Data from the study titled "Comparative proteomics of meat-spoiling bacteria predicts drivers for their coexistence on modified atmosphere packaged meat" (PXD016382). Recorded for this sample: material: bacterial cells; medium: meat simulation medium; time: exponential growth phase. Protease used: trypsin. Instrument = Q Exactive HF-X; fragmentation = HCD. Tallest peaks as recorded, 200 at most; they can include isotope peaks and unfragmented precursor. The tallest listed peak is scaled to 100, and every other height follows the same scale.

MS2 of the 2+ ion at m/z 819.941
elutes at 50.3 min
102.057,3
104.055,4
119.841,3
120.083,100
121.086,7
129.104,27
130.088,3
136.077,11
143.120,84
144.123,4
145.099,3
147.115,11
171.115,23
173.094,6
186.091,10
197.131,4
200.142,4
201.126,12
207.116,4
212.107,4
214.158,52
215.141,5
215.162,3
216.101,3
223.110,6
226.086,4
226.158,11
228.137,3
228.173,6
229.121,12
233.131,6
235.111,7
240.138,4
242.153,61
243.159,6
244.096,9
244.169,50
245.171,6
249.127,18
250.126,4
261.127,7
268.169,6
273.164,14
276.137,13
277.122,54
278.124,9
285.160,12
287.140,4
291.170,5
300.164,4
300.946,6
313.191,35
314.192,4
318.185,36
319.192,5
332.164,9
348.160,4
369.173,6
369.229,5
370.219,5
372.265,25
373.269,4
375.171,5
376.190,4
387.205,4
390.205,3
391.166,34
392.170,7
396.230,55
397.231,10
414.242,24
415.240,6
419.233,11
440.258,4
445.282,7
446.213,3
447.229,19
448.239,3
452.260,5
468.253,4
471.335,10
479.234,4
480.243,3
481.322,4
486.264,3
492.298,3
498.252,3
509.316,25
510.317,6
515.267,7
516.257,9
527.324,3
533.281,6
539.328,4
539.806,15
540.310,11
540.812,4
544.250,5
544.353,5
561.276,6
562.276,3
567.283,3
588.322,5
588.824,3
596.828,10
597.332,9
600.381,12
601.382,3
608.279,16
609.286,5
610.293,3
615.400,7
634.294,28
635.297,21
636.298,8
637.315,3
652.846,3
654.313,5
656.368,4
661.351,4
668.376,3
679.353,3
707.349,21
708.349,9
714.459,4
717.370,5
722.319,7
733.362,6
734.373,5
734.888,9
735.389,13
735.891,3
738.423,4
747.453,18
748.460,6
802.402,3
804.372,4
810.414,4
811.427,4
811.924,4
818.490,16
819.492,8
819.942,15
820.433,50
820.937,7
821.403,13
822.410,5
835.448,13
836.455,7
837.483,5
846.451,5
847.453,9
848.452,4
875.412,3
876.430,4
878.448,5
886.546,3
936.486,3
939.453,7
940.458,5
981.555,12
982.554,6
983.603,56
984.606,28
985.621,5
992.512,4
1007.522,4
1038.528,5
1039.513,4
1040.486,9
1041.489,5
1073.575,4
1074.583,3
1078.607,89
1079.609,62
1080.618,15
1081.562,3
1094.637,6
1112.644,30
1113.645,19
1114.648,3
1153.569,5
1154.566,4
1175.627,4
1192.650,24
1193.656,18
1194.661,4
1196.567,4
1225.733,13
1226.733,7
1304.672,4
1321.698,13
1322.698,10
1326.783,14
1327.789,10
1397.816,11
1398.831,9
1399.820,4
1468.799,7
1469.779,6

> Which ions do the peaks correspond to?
[(102.057, "imm E"), (120.083, "imm F"), (121.086, "imm F isotope"), (129.104, "y1-H2O"), (130.088, "y1-NH3"), (136.077, "imm Y"), (143.120, "a2"), (144.123, "a2 isotope"), (147.115, "y1"), (171.115, "b2"), (226.158, "y2-H2O"), (244.169, "y2"), (245.171, "y2 isotope"), (318.185, "b3"), (319.192, "b3 isotope"), (332.164, "int PYA"), (348.160, "int AFE"), (372.265, "y3"), (373.269, "y3 isotope"), (375.171, "int NPY"), (376.190, "int FEV"), (390.205, "int IFE"), (391.166, "int FEN"), (392.170, "int FEN isotope"), (419.233, "a4"), (447.229, "b4"), (471.335, "y4"), (479.234, "int PYAF"), (533.281, "a5"), (539.806, "y9^2"), (540.310, "y9^2 isotope"), (540.812, "y9^2 2nd isotope"), (544.250, "b5-NH3"), (561.276, "b5"), (562.276, "b5 isotope"), (588.322, "y10-NH3^2"), (588.824, "y10-NH3^2 isotope"), (596.828, "y10^2"), (597.332, "y10^2 isotope"), (600.381, "y5"), (601.382, "y5 isotope"), (608.279, "int PYAFE"), (609.286, "int PYAFE isotope"), (610.293, "int PYAFE 2nd isotope"), (661.351, "y11^2"), (707.349, "int PYAFEV"), (708.349, "int PYAFEV isotope"), (734.888, "y12^2"), (735.389, "y12^2 isotope"), (735.891, "y12^2 2nd isotope"), (747.453, "y6"), (748.460, "y6 isotope"), (804.372, "b7-NH3"), (811.427, "parent-NH3^2"), (811.924, "parent-NH3^2 isotope"), (819.942, "parent^2"), (875.412, "b8-NH3"), (981.555, "y8"), (982.554, "y8 isotope"), (1078.607, "y9"), (1079.609, "y9 isotope"), (1080.618, "y9 2nd isotope"), (1175.627, "y10-NH3"), (1192.650, "y10"), (1193.656, "y10 isotope"), (1194.661, "y10 2nd isotope"), (1304.672, "y11-NH3"), (1321.698, "y11"), (1322.698, "y11 isotope")]

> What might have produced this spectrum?
GIFENPYAFEVKPK
Match probability: 0.99